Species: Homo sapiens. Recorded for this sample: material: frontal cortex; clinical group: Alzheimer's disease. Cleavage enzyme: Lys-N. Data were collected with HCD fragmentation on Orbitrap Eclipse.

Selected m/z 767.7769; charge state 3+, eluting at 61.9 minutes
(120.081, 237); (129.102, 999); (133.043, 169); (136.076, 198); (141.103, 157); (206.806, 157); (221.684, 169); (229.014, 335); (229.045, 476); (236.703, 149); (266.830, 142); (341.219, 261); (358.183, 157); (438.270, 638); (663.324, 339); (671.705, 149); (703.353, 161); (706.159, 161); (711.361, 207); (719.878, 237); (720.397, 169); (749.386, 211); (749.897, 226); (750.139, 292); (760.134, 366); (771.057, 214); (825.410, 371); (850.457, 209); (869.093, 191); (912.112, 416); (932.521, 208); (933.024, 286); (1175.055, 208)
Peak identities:
341.219 y3
438.270 y4
719.878 b12^2
932.521 b16^2
129.102 y1-H2O
711.361 b12-NH3^2
933.024 b16^2 M+1
Likeliest peptide: KDIIRQPSEEEIIKLAPPPK
Reliability: low